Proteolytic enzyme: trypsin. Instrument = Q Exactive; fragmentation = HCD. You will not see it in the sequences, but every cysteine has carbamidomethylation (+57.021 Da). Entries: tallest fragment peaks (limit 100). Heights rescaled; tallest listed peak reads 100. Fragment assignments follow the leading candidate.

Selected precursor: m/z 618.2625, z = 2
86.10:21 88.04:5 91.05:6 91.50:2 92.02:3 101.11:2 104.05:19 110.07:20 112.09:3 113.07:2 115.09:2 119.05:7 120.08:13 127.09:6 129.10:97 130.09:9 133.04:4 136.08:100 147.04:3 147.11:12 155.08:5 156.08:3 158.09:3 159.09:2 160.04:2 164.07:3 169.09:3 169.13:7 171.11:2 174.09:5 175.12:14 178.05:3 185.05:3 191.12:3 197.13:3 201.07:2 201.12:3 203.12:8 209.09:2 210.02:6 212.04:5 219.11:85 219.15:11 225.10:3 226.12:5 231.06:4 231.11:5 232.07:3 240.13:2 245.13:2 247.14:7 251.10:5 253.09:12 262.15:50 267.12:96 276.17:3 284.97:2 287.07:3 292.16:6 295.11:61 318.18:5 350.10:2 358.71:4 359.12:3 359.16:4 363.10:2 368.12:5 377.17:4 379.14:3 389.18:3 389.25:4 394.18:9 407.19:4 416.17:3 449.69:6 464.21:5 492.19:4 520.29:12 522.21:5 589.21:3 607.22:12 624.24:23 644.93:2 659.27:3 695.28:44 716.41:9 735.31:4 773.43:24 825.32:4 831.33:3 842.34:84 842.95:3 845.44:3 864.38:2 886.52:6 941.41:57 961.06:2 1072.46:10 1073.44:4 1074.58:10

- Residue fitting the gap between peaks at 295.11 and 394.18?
  The observed gap, 99.07, agrees with the residue mass of valine (V), 99.07.

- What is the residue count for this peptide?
  It has 10 residues.

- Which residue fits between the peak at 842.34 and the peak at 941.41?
  The match is valine (V): gap 99.07, residue mass 99.07.

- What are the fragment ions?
  - 175.12: y1
- 262.15: y2
- 464.21: y4
- 624.24: y5
- 695.28: y6
- 842.34: y7
- 941.41: y8
- 1072.46: y9
- 295.11: b2
- 394.18: b3
- 158.09: y1-NH3
- 607.22: y5-NH3
- 825.32: y7-NH3
- 267.12: a2
- 191.12: int. FA-CO
- 203.12: int. MV-CO
- 219.11: int. FA
- 231.11: int. MV
- 232.07: int. AC
- 247.14: int. VF
- 318.18: int. VFA
- 363.10: int. CSD
- 379.14: int. FAC
- 88.04: immonium D
- 104.05: immonium M
- 112.09: immonium R-NH3
- 120.08: immonium F
- 133.04: immonium C(cam)
- 136.08: immonium Y

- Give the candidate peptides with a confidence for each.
  YMVFACSDSR
Match confidence: firm, 99%
Further peaks fit a co-eluting peptide: YKDDQKGMIGPVMITR, charge 3, m/z 617.99; its peaks: y2 276.17, b2 292.16, y3 389.25, b3 407.19, y4 520.29, b4 522.21, y6 716.41, y7 773.43, y8 886.52, y10 1074.58